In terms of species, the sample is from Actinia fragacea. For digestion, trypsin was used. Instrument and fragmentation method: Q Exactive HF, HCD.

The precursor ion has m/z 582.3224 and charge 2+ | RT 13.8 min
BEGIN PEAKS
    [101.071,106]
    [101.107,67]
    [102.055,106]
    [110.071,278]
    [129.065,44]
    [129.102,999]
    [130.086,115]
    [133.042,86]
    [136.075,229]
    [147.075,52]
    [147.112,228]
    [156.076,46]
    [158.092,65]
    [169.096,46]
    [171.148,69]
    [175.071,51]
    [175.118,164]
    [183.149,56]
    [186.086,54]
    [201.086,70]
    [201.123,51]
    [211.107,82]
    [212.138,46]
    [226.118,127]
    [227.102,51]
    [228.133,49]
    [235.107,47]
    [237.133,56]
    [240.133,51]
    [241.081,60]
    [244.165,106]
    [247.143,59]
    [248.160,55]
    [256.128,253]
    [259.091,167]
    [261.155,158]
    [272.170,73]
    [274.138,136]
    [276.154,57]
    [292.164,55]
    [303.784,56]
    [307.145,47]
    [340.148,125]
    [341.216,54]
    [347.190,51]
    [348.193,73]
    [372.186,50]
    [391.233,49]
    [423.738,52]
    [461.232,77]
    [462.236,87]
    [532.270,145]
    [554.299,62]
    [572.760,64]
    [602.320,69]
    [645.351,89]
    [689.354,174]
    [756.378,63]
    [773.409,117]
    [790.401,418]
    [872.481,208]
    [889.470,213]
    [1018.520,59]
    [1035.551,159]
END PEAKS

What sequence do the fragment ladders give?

Converting the precursor at m/z 582.3224 (2+) to neutral mass gives 1162.630 Da.

Beginning at water plus a proton (19.018), read the y ions from the C-terminus:
y1 147.112: +128.094 = K
y2 261.155: +114.043 = N
y4 461.232: +200.077 = a gap that fits A + E (order open)
y5 532.270: +71.038 = A
y6 645.351: +113.081 = L/I
y7 773.409: +128.058 = Q
y8 872.481: +99.072 = V
y9 1035.551: +163.070 = Y
From the end of the y ladder to the whole peptide (MH+): 128.09 = K

Reading the b ions from the N-terminus, with a proton (1.007) as the start:
b2 292.164: +291.157 = a gap that fits K + Y (order open)
b3 391.233: +99.069 = V

What the steps support is KYVQLA<gap 200.077>NK; they leave the rest open. Leu and Ile weigh the same, so both are written L.

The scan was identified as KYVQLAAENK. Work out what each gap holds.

AE accounts for the 200.077 gap (calc. 200.080).
Peptide mass: 1162.635 Da (calculated).

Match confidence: confident
Marked peaks:
- 147.112: y1
- 261.155: y2
- 461.232: y4
- 532.270: y5
- 645.351: y6
- 773.409: y7
- 872.481: y8
- 1035.551: y9
- 292.164: b2
- 391.233: b3
- 129.102: y1-H2O
- 130.086: y1-NH3
- 372.186: y3-H2O
- 756.378: y7-NH3
- 1018.520: y9-NH3
- 101.107: a1
- 341.216: int. VQL
- 101.071: immonium Q
- 102.055: immonium E
- 136.075: immonium Y